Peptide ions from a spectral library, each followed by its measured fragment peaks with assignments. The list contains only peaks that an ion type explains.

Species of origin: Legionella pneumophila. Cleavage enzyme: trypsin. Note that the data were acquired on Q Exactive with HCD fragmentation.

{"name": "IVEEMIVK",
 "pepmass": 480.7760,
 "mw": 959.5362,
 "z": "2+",
 "mz": [102.055, 104.053, 129.102, 130.086, 147.113, 185.165, 201.123, 213.160, 228.171, 229.118, 245.132, 246.181, 259.092, 261.090, 342.203, 344.200, 358.161, 359.265, 372.122, 374.174, 390.133, 471.245, 473.243, 489.202, 490.306, 503.217, 574.292, 584.275, 602.286, 619.349, 730.381, 748.391, 847.460],
 "intensity": [26, 29, 98, 46, 97, 999, 71, 239, 17, 38, 16, 191, 82, 22, 18, 19, 63, 88, 73, 39, 231, 22, 18, 99, 92, 131, 26, 16, 88, 112, 82, 725, 333],
 "label": ["Imm-E", "Imm-M", "y1-18", "y1-17", "y1", "a2", "internal VE-28", "b2", "y2-18", "internal VE", "internal MI", "y2", "internal EE", "internal EM", "b3", "internal MIV", "internal VEE", "y3", "internal EEM-18", "internal EMI", "internal EEM", "b4", "internal EMIV", "internal VEEM", "y4", "internal EEMI", "a5", "b5-18", "b5", "y5", "y6-18", "y6", "y7"]}
Probability: 99%

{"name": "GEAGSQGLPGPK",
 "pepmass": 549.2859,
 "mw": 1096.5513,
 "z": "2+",
 "mz": [101.071, 102.055, 129.066, 129.102, 130.086, 143.118, 147.113, 155.082, 159.077, 171.113, 187.071, 216.098, 226.155, 240.098, 244.166, 258.108, 301.186, 380.229, 398.240, 568.345, 679.378, 696.404, 783.437, 822.446, 840.458, 911.497],
 "intensity": [136, 60, 58, 226, 89, 100, 185, 32, 467, 36, 928, 132, 31, 35, 210, 139, 94, 50, 999, 558, 102, 163, 130, 41, 527, 309],
 "label": ["Imm-Q", "Imm-E", "internal AG", "y1-18", "y1-17", "internal GL-28", "y1", "internal PG", "a2", "internal GL", "b2", "internal SQ", "y2-18", "b3-18", "y2", "b3", "y3", "y4-18", "y4", "y6", "y7-17", "y7", "y8", "y9-18", "y9", "y10"]}
Probability: 99%